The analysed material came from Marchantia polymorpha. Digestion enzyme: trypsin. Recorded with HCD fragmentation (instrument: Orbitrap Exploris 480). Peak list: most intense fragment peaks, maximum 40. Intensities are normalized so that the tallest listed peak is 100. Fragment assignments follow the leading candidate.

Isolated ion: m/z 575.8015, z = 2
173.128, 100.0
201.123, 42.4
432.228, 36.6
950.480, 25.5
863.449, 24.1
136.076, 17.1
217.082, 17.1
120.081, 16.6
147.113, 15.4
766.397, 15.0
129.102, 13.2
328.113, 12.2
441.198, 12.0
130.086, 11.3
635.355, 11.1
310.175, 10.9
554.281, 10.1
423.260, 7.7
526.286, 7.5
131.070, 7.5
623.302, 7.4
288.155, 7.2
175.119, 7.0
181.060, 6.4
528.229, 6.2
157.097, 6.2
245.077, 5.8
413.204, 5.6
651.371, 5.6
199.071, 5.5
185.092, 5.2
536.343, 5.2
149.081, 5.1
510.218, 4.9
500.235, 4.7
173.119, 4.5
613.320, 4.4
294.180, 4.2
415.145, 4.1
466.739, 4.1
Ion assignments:
* 147.11 = y(1) +K
* 310.18 = y(2) +Y
* 423.26 = y(3) +L
* 536.34 = y(4) +L
* 651.37 = y(5) +D
* 766.40 = y(6) +D
* 863.45 = y(7) +P
* 432.23 = y(7)^2
* 950.48 = y(8) +S
* 201.12 = b(2) +SL
* 288.16 = b(3) +S
* 500.24 = b(5) +PD
* 129.10 = y(1)-18
* 130.09 = y(1)-17
* 466.74 = y(8)-18^2
* 173.13 = a(2)
* 157.10 = int(SP-28)
* 185.09 = int(SP)
* 328.11 = int(PDD)
* 413.20 = int(LSPD)
* 415.15 = int(SPDD)
* 441.20 = int(PDDL)
* 554.28 = int(PDDLL)
* 136.08 = imm Y
Potential peptides:
1. SLSPDDLLYK (prob. 99%)
Modifications: none | Calculated monoisotopic mass: 1149.5918 Da | Precursor mass error: -2.9 ppm | Matched intensity: 77% | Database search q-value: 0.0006 | Neutral mass: 1149.588 Da